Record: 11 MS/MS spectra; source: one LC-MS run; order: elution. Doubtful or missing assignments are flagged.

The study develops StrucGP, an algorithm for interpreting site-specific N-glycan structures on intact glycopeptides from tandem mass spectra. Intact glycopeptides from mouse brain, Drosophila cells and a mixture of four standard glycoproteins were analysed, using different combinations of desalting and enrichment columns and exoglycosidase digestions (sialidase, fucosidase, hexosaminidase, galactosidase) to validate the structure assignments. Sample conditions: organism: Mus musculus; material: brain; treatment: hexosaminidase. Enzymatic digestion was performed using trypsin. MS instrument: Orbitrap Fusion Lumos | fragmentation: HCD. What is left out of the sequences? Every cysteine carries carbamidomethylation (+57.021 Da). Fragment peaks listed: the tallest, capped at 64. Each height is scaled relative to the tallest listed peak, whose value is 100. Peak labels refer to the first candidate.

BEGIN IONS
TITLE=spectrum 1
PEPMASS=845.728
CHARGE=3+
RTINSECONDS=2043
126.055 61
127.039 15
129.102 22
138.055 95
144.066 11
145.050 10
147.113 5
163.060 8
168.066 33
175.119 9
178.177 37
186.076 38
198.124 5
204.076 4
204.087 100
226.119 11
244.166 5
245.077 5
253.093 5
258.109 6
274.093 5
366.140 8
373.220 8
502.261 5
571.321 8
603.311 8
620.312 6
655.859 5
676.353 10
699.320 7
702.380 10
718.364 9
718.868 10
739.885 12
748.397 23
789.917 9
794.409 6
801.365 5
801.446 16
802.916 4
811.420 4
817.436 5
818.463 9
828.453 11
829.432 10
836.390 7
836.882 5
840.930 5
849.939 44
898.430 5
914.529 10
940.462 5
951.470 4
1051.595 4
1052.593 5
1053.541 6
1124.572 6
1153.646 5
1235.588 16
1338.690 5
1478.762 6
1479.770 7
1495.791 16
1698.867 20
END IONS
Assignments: {"204.09": "oxonium HexNAc", "138.06": "oxonium HexNAc fragment", "849.94": "Y1^2+", "186.08": "oxonium HexNAc-H2O", "168.07": "oxonium HexNAc-2H2O", "748.40": "Y0^2+", "1698.87": "Y1", "801.45": "y7", "1495.79": "Y0", "144.07": "oxonium HexNAc fragment", "914.53": "y8", "702.38": "y6", "175.12": "y1", "366.14": "oxonium HexHexNAc", "373.22": "y3", "603.31": "y5", "794.41": "b8", "655.86": "y12^2+", "1052.59": "y9 13C", "502.26": "y4", "1051.60": "y9", "951.47": "Y2^2+"}
Best hit: ANGTTHLVVTEPTR plus an N-glycan near 1038 Da; its composition is open, taking the precursor as the M+1 isotope peak - good, 90%

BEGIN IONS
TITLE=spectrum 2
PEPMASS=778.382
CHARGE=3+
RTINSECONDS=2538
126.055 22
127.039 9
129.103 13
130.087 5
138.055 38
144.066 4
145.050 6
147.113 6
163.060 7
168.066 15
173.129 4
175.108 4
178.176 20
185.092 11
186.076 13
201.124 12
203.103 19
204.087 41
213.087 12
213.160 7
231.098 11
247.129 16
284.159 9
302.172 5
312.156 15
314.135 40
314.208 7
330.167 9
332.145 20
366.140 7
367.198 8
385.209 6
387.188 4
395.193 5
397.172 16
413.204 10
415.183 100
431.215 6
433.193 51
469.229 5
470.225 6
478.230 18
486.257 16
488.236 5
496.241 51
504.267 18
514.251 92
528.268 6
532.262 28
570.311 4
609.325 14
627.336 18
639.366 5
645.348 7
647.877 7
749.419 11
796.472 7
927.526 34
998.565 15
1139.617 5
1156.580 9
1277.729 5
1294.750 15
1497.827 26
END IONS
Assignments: no assignments
Best hit: unknown

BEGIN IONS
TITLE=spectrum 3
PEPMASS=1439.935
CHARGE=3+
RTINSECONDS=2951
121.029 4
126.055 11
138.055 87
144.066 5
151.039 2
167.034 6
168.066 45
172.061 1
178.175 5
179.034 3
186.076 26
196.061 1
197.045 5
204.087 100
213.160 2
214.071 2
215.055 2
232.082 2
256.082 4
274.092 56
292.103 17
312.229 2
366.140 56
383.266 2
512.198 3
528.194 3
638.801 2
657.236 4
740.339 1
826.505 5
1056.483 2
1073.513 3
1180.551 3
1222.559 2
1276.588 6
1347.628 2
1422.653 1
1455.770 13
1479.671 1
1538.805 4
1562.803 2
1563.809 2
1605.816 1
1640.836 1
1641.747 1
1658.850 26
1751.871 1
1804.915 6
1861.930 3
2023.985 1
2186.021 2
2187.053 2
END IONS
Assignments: {"204.09": "oxonium HexNAc", "138.06": "oxonium HexNAc fragment", "366.14": "oxonium HexHexNAc", "274.09": "oxonium NeuAc-H2O", "168.07": "oxonium HexNAc-2H2O", "1658.85": "Y1", "186.08": "oxonium HexNAc-H2O", "292.10": "oxonium NeuAc", "1455.77": "Y0", "1804.92": "Y1+Fuc", "144.07": "oxonium HexNAc fragment", "657.24": "oxonium HexHexNAcNeuAc", "1861.93": "Y2", "1073.51": "y10", "512.20": "oxonium HexHexNAcFuc", "528.19": "oxonium Hex2HexNAc", "312.23": "b3", "213.16": "b2", "1056.48": "y10-NH3", "2186.02": "Y4", "383.27": "b4", "2023.99": "Y3"}
Best hit: VLVAPPSEEANTTK with an N-glycan of about 2862 Da, composition not settled - good, 90%

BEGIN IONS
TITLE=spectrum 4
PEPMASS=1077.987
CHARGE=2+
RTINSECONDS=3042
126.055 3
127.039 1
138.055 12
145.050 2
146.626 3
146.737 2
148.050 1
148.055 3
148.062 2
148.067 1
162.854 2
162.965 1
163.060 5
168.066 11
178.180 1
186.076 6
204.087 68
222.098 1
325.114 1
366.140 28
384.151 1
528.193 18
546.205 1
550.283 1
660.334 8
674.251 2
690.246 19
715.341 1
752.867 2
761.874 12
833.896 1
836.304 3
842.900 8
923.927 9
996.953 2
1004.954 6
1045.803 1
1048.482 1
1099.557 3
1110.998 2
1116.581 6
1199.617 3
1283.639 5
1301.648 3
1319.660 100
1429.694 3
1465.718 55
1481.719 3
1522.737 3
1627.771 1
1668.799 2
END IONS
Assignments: no assignments
Best hit: unidentified

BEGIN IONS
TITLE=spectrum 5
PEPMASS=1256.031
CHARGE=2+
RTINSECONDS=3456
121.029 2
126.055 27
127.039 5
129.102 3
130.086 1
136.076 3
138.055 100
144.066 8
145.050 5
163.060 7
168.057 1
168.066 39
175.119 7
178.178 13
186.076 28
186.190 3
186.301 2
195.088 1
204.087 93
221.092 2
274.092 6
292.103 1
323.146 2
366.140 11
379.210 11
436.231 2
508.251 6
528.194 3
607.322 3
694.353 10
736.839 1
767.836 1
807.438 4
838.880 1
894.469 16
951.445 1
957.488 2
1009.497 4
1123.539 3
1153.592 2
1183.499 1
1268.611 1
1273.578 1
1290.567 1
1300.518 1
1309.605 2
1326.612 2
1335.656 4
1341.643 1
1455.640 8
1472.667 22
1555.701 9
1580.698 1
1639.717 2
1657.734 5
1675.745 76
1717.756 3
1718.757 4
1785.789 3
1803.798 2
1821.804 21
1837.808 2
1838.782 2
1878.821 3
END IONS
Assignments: {"138.06": "oxonium HexNAc fragment", "204.09": "oxonium HexNAc", "1675.75": "Y1", "168.07": "oxonium HexNAc-2H2O", "186.08": "oxonium HexNAc-H2O", "1472.67": "Y0", "1821.80": "Y1+Fuc", "894.47": "y8", "366.14": "oxonium HexHexNAc", "379.21": "y3", "694.35": "y6", "144.07": "oxonium HexNAc fragment", "175.12": "y1", "508.25": "y4", "807.44": "y7", "1009.50": "y9", "528.19": "oxonium Hex2HexNAc", "1878.82": "Y2", "607.32": "y5", "136.08": "imm. Y", "1123.54": "y10", "1309.61": "y12", "221.09": "b2", "736.84": "Y0^2+"}
Best hit: YGENDSLSVEGFR, glycosylated (about 1038 Da of glycan, composition uncertain) - good, 90%

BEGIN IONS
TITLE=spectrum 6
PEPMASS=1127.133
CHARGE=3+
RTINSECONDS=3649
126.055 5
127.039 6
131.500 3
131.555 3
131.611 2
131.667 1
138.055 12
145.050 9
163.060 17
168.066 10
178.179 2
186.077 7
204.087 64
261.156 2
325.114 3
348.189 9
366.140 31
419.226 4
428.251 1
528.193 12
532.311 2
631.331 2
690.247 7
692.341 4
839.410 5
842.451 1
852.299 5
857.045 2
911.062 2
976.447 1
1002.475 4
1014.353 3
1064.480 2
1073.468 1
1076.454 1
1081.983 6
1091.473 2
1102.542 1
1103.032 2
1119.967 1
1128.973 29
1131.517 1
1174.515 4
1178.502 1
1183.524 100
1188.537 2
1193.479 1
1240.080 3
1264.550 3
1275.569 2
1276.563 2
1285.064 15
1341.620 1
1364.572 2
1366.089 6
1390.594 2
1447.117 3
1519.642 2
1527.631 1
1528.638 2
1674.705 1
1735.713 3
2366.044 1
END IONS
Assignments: {"1183.52": "Y1^2+", "204.09": "oxonium HexNAc", "366.14": "oxonium HexHexNAc", "1285.06": "Y2^2+", "528.19": "oxonium Hex2HexNAc", "138.06": "oxonium HexNAc fragment", "168.07": "oxonium HexNAc-2H2O", "348.19": "y3", "186.08": "oxonium HexNAc-H2O", "1366.09": "Y3^2+", "1081.98": "Y0^2+", "839.41": "y7", "1002.48": "y8", "692.34": "y6", "419.23": "y4", "1447.12": "Y4^2+", "1735.71": "y15", "1276.56": "y11 13C", "1188.54": "y10", "911.06": "Y3^3+", "261.16": "y2", "1275.57": "y11", "532.31": "y5", "1390.59": "y12", "1519.64": "y13", "857.05": "Y2^3+", "2366.04": "Y1", "1131.52": "y9", "428.25": "b4"}
Best hit: ITN(HexNAc2Hex5)VSEEDSGEYFCLASNK - good, 90%
Theoretical neutral mass: 3378.3702 Da
Bond coverage: 13 of 18

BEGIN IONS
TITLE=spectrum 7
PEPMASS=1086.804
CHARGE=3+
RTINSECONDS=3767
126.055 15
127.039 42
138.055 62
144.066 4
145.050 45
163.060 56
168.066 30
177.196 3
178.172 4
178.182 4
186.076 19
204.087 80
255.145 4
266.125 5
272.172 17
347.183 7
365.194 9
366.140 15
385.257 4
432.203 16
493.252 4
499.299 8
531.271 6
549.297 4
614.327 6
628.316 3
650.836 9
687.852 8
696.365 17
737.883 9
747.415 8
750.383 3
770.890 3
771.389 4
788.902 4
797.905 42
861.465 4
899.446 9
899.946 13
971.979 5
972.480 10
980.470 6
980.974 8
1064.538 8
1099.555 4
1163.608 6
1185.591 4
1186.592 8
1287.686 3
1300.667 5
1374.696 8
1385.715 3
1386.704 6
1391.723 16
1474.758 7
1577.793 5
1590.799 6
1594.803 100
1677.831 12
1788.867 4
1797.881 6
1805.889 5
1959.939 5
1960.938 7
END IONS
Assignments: {"1594.80": "Y1", "204.09": "oxonium HexNAc", "138.06": "oxonium HexNAc fragment", "797.91": "Y1^2+", "168.07": "oxonium HexNAc-2H2O", "186.08": "oxonium HexNAc-H2O", "272.17": "y2", "696.37": "Y0^2+", "432.20": "b3", "1391.72": "Y0", "366.14": "oxonium HexHexNAc", "899.95": "Y2^2+ 13C", "899.45": "Y2^2+", "980.97": "Y3^2+ 13C", "747.42": "y7", "1960.94": "Y3 13C", "1797.88": "Y2", "531.27": "b4", "980.47": "Y3^2+", "1959.94": "Y3", "144.07": "oxonium HexNAc fragment", "385.26": "y3", "861.47": "y8", "255.15": "y2-NH3", "549.30": "y10^2+"}
Best hit: FFHVN(HexNAc6Hex4)GSAFLPR - good, 90%
Theoretical neutral mass: 3257.4021 Da
Bond coverage: 6 of 11

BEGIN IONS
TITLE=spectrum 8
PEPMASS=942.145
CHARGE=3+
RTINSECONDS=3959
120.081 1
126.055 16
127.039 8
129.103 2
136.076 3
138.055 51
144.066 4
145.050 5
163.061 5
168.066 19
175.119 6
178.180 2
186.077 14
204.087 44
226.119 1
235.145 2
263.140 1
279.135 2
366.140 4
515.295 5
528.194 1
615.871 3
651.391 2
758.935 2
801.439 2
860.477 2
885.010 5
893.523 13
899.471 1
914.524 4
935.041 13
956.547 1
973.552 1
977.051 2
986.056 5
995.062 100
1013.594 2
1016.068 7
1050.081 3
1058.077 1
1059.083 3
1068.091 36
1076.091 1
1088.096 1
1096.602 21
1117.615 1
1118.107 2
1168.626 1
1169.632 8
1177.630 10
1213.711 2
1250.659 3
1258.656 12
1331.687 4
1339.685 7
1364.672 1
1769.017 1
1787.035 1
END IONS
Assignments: {"995.06": "Y1^2+", "138.06": "oxonium HexNAc fragment", "204.09": "oxonium HexNAc", "1068.09": "Y1+Fuc^2+", "1096.60": "Y2^2+", "168.07": "oxonium HexNAc-2H2O", "186.08": "oxonium HexNAc-H2O", "893.52": "Y0^2+", "1258.66": "Y4^2+", "1177.63": "Y3^2+", "1169.63": "Y2+Fuc^2+", "1339.69": "Y5^2+", "175.12": "y1", "515.30": "y5", "366.14": "oxonium HexHexNAc", "144.07": "oxonium HexNAc fragment", "914.52": "y8-NH3", "615.87": "y11^2+", "758.94": "y14^2+", "1213.71": "y11-NH3", "801.44": "y7-NH3", "651.39": "y12^2+", "1013.59": "y9-NH3", "120.08": "imm. F", "528.19": "oxonium Hex2HexNAc"}
Best hit: LGVTN(HexNAc2Hex3Fuc1)ASLVLFRPGSVR - good, 90%
Theoretical neutral mass: 2823.4012 Da
Bond coverage: 5 of 16

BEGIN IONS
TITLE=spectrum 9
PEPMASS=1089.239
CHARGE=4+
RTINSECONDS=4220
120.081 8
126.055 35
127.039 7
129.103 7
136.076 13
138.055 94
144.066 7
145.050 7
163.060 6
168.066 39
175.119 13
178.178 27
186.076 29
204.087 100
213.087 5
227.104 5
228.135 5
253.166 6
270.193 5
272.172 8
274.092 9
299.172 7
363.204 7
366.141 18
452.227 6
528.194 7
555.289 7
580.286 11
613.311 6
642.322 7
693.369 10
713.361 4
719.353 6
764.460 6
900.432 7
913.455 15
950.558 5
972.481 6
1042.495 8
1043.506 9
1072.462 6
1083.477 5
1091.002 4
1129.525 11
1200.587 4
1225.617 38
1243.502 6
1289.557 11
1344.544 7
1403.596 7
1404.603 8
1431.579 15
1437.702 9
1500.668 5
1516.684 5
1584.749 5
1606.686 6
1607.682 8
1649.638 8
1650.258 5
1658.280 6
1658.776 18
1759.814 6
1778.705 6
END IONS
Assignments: {"204.09": "oxonium HexNAc", "138.06": "oxonium HexNAc fragment", "168.07": "oxonium HexNAc-2H2O", "1225.62": "b10", "186.08": "oxonium HexNAc-H2O", "1658.78": "Y0^2+ 13C", "366.14": "oxonium HexHexNAc", "913.46": "y7", "136.08": "imm. Y", "175.12": "y1", "1129.53": "y9", "1289.56": "y10", "580.29": "y4", "693.37": "y5", "1043.51": "y8 13C", "1437.70": "b12", "120.08": "imm. F", "1042.50": "y8", "1404.60": "y11 13C", "144.07": "oxonium HexNAc fragment", "1403.60": "y11", "528.19": "oxonium Hex2HexNAc", "900.43": "b15^2+", "253.17": "b2-NH3", "1658.28": "Y0^2+", "452.23": "y3", "1759.81": "Y1^2+", "764.46": "b6", "613.31": "b10^2+", "719.35": "b12^2+", "213.09": "internal DP", "950.56": "b8", "1516.68": "y12", "228.14": "internal IN", "270.19": "b2", "1584.75": "b13"}
Best hit: LRPHFLSVCDPDFSQINCSEGYIQNYR carrying about 1038 Da of N-glycan of unsettled composition - good, 90%

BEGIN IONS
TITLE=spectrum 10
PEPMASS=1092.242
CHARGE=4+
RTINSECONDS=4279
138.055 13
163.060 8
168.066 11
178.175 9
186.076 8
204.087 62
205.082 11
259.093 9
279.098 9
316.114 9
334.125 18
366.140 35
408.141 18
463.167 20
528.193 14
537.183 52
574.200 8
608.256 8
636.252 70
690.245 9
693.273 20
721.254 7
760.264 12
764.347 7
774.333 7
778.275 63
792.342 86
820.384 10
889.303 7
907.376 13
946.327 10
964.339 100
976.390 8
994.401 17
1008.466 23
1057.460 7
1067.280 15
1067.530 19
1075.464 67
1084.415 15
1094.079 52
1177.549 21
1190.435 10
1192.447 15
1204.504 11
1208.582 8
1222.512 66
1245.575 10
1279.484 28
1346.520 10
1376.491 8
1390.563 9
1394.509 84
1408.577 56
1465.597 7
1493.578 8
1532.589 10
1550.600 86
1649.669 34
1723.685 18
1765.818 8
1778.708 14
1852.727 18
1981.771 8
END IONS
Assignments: no assignments
Best hit: no confident match

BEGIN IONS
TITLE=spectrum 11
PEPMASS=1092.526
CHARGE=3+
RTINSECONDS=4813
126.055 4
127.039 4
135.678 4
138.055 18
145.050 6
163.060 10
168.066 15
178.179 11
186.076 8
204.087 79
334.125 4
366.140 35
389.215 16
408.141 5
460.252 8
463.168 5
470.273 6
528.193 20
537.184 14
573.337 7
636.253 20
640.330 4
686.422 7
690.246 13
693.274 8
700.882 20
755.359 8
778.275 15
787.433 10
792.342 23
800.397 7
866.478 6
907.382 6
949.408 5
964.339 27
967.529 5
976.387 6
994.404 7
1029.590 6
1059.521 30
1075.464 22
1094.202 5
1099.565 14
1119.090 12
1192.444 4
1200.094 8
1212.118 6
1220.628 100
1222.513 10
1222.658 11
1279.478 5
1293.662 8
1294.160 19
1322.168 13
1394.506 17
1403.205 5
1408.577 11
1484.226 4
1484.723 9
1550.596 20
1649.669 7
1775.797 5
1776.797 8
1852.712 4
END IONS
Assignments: {"1220.63": "Y1^2+", "204.09": "oxonium HexNAc", "366.14": "oxonium HexHexNAc", "528.19": "oxonium Hex2HexNAc", "1294.16": "Y1+Fuc^2+ 13C", "138.06": "oxonium HexNAc fragment", "389.22": "y3", "168.07": "oxonium HexNAc-2H2O", "1322.17": "Y2^2+", "1119.09": "Y0^2+", "1484.72": "Y4^2+ 13C", "186.08": "oxonium HexNAc-H2O", "755.36": "b7", "460.25": "y4", "1293.66": "Y1+Fuc^2+", "573.34": "y5", "686.42": "y6", "1029.59": "y9", "1403.21": "Y3^2+", "640.33": "b6", "1484.23": "Y4^2+"}
Best hit: LEPNSVDPENITEILIANQK plus an N-glycan near 1038 Da; its composition is open - good, 90%